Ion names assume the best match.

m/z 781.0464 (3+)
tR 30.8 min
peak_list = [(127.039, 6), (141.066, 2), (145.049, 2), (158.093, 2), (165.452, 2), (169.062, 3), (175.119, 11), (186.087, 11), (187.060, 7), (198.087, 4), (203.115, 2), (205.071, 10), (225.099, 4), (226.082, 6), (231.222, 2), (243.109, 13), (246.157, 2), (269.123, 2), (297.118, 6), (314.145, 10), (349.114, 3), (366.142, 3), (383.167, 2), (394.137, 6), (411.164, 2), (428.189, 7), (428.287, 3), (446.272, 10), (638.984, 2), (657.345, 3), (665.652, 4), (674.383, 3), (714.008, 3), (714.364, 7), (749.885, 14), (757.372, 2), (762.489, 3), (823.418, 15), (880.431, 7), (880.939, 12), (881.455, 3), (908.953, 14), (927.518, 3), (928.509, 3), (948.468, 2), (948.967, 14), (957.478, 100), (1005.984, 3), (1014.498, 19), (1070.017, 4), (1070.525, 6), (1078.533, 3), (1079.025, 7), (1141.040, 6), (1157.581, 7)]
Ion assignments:
158.093  a2
169.062  b2-NH3
175.119  y1
186.087  b2
243.109  int(NQ)
246.157  y2
269.123  int(NPG)
297.118  b3-NH3
314.145  b3
383.167  int(NPGN)
411.164  b4-NH3
428.189  b4
446.272  y4
657.345  y11^2
674.383  y6
714.364  y12^2
749.885  y13^2
757.372  y20^3
823.418  y14^2
880.431  y15^2
880.939  y15^2 M+1
908.953  y16^2
948.468  y17-H2O^2
948.967  y17-NH3^2
957.478  y17^2
1005.984  y18-NH3^2
1014.498  y18^2
1070.017  y19-NH3^2
1070.525  y19-NH3^2 M+1
1078.533  y19^2
1157.581  y10
Possible peptides:
#1 ANQNPGNFANRPQEEVESIAR [0.99]
PTMs: none
Calculated monoisotopic mass: 2340.1207 Da
Matched intensity: 77%
Bonds covered: 15 of 20
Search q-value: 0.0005
From protein: Conidiation-specific protein (Con-10), putative (AFUA_6G03210, Q4WD20)
Protein positions: 3-23
Precursor neutral mass: 2340.117 Da

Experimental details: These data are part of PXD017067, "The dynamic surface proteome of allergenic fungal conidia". The sample: material: resting conidia. Proteolysis: trypsin. MS/MS acquired on Q Exactive.